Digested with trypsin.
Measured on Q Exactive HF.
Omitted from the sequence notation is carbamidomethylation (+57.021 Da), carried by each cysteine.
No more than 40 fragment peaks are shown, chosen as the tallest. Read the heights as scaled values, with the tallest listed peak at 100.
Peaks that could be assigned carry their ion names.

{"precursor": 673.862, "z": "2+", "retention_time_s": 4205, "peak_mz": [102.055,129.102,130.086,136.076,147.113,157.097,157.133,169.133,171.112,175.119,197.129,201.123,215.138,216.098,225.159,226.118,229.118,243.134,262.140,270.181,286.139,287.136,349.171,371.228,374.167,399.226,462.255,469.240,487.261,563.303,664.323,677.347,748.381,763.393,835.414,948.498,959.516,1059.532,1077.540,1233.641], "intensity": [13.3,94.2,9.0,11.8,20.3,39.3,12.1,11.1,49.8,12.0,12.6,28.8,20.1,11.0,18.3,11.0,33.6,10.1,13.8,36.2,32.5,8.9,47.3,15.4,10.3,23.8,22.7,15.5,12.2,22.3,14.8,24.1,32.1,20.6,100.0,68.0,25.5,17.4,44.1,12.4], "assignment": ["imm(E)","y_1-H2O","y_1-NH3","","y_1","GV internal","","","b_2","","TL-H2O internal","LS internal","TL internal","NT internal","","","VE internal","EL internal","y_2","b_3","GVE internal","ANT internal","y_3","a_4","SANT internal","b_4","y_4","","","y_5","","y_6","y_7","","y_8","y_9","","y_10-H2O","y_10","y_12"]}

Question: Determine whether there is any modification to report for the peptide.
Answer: None to report.

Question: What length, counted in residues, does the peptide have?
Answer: Its length is 13 residues.

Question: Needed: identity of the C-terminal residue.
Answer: Lysine, symbol K.

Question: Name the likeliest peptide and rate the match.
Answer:
- LGVELSANTLSDK, 99%

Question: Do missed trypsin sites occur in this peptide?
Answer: Zero missed sites.

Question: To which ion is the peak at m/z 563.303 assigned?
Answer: For m/z 563.303, the assignment is y_5: the last 5 residues (TLSDK), charge 1+.

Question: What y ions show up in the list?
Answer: y1, y2, y3, y4, y5, y6, y7, y8, y9, y10 and y12.

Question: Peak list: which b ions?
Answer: b2, b3 and b4.